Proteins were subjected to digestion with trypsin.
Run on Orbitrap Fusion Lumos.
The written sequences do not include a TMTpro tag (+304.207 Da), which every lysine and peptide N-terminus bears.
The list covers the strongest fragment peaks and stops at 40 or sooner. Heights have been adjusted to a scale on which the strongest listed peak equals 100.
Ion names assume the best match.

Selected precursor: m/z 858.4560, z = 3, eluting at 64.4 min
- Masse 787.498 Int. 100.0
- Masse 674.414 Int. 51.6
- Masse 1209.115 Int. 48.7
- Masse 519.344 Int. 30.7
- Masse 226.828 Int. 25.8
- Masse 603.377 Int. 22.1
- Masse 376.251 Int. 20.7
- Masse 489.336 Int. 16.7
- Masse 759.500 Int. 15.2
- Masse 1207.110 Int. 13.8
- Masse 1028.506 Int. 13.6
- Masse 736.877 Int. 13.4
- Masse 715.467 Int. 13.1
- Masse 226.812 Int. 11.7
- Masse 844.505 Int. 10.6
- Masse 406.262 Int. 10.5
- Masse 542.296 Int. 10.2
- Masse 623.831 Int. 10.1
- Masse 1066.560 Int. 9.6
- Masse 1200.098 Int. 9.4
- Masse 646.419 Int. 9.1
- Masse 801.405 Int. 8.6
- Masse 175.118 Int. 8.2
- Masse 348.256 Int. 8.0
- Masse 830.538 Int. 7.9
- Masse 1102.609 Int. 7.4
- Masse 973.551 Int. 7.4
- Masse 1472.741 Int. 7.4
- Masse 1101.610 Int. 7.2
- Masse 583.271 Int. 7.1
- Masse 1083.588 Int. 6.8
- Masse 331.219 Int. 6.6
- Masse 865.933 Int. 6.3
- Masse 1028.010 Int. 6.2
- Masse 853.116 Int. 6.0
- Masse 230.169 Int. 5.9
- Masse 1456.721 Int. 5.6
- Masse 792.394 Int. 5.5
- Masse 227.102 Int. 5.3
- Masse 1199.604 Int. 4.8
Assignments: y1 +R = 175.118, y2 +R = 331.219, y9 = 1083.588, y9^2 = 542.296, y10^2 +Y = 623.831, y12 +PE = 1472.741, y12^2 = 736.877, y17^2 = 1028.010, b1 +T = 406.262, b2 +I = 519.344, b4 +PV = 715.467, b5 +E = 844.505, b6 +E = 973.551, b7 +Q = 1101.610, y9-NH3 = 1066.560, y13-NH3^2 = 792.394, internal-PVEEQ = 583.271, y17^2+i = 1028.506, b7+i = 1102.609
Best match: TIPVEEQPEYPGNLELERR (near certain)
Mods: only the fixed ones
Mass error: +0.2 ppm
Observed mass: 2572.346 Da
Order not shown by the fragments: P3-V4, P8-E9, P11-E17